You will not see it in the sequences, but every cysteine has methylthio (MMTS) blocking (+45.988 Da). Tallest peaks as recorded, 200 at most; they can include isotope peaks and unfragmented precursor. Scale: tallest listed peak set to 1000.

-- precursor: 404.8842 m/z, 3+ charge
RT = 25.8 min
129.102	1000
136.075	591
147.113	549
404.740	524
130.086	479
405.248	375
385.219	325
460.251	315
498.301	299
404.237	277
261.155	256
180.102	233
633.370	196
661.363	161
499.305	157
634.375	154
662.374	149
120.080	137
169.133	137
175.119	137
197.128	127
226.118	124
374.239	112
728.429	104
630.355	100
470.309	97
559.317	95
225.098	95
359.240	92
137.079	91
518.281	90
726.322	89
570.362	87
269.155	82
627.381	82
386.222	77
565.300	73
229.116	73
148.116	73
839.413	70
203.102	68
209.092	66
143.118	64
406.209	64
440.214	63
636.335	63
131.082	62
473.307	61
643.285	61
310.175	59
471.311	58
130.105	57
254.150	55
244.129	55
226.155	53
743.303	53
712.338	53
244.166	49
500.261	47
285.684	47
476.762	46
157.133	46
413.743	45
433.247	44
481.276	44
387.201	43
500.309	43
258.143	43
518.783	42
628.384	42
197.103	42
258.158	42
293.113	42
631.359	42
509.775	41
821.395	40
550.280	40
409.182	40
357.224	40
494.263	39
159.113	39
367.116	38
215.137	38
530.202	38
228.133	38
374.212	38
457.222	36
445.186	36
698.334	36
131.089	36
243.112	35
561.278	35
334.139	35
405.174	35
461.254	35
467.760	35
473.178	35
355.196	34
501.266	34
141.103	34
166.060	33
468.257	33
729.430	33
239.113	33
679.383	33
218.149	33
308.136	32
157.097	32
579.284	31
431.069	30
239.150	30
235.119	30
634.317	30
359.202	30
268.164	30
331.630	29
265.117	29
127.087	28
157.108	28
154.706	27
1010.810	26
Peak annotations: y1 147.113, y2 261.155, y2++ 131.082, y3 374.239, y4 473.307, y5 570.362, y5++ 285.684, y6 627.381, y7 728.429, y8++ 433.247, y9++ 476.762, y10++ 550.280, b4++ 243.112, b6 643.285, b8 839.413, y1-H2O 129.102, y1-NH3 130.086, y2-NH3 244.129, y9-H2O++ 467.760, y10-CH4SO++ 518.281, b2-CH4SO 197.128, b6-CH4SO 579.284, b8-H2O 821.395, int GPV 254.150, int TGPV 355.196, int M[+15.9949]SHT 473.178, y1-H2O isotope 130.105, y1-NH3 isotope 131.089, y1 isotope 148.116, y9-H2O++ isotope 468.257, y10-CH4SO++ isotope 518.783, y6 isotope 628.384, y7 isotope 729.430
Best candidate: LM[+15.9949]SHTGPVLNK [confident]
Modified residues: oxidation on M2; Chemical formula: C52H89N15O16S; Calculated monoisotopic mass: 1211.6332 Da; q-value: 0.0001; Stretches of unproven order: none

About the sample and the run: Taxonomy: Marchantia polymorpha. Proteolysis: trypsin. Fragmentation: HCD; instrument: Orbitrap Exploris 480.